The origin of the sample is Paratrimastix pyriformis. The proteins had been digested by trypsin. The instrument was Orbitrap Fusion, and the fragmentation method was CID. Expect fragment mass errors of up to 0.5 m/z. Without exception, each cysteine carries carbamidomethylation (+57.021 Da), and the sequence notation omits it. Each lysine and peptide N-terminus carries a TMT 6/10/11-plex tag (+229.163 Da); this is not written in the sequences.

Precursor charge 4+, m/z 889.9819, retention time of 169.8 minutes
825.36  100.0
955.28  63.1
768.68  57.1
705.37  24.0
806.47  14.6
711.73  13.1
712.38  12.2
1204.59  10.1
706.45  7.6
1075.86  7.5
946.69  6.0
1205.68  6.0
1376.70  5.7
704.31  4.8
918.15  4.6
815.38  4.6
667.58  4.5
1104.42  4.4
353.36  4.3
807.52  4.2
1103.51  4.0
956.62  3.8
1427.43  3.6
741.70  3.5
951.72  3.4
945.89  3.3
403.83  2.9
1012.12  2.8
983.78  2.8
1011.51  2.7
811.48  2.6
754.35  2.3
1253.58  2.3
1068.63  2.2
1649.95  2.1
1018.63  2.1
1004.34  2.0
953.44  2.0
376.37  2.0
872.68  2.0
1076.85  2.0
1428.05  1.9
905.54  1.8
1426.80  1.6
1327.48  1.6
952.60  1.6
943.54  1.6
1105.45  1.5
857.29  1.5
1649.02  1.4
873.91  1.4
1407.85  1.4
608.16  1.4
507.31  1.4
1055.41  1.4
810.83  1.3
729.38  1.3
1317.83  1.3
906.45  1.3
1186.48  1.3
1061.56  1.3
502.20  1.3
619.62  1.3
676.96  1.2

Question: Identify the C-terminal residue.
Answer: K = lysine.

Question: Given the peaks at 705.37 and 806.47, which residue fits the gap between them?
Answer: The step is 101.10; threonine (T) has residue mass 101.05 and matches it.

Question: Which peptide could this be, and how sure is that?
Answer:
1. LNHFEIPASLALLPCPFPEEFVTPTMK [high]

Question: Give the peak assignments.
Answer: y1+ +K (376.37), y4+ +PTM (705.37), y4++ (353.36), y5+ +T (806.47), y5++ (403.83), y10++ (704.31), y14++ (955.28), y15++ +L (1011.51), y17++ +AL (1103.51), b6+ (983.78), b11++ (711.73), b12++ +L (768.68), b13+ +L (1649.02), b13++ (825.36), b15++ +PC (953.44), b17++ +PF (1075.86), y4+ M+1 (706.45), y5+ M+1 (807.52)

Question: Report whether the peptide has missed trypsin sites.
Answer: No.

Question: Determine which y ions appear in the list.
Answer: y1, y4, y5, y10, y14, y15 and y17.

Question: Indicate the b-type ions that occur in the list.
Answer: b6, b11, b12, b13, b15 and b17.

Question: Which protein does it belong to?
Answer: Long chain acyl-CoA synthetase 7 (PAPYR_5786, A0ABQ8UL13), residues 638 to 664.